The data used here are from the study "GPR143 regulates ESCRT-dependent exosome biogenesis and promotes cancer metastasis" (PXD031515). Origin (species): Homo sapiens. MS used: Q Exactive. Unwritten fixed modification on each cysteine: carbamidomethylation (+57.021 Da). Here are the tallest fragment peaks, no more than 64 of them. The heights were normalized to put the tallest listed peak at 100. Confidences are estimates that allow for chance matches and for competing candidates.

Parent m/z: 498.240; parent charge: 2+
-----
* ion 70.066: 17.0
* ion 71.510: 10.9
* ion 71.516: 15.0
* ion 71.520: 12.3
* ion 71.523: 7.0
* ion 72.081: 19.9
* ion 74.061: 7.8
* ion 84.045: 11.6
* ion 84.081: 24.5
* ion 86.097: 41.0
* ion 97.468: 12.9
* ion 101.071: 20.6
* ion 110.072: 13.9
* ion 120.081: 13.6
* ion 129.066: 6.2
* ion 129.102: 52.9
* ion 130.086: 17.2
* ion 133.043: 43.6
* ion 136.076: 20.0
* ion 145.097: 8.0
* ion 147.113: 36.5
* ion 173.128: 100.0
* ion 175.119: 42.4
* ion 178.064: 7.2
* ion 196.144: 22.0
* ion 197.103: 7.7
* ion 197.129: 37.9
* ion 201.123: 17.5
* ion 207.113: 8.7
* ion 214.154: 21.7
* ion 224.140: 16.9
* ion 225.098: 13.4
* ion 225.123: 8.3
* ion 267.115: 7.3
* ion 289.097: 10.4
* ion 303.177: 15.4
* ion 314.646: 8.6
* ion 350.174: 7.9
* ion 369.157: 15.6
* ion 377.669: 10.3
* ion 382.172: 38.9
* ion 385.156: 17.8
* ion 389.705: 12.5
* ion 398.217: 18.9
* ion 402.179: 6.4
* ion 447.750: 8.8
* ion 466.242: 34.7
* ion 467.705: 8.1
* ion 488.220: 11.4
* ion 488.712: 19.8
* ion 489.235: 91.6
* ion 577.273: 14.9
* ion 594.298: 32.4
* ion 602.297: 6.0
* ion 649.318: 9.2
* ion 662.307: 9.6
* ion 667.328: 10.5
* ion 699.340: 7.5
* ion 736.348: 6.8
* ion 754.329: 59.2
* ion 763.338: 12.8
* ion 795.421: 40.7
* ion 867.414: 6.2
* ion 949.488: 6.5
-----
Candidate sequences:
* QLCQYQR	near certain, 99%
Calculated monoisotopic mass: 994.4654 Da
Intensity explained: 41%
Bond coverage: 6 of 6
Measured neutral mass: 994.465 Da
Identified fragments: 84.045 Imm-Q-NH3, 86.097 Imm-L/I, 101.071 a1, 133.043 Imm-C(cam), 136.076 Imm-Y, 175.119 y1, 214.154 a2, 224.140 b2-H2O, 225.123 b2-NH3, 303.177 y2, 369.157 y5-NH3++, 377.669 y5++, 385.156 b3-NH3, 402.179 b3, 466.242 y3, 489.235 p-H2O++, 577.273 y4-NH3, 594.298 y4, 754.329 y5, 867.414 y6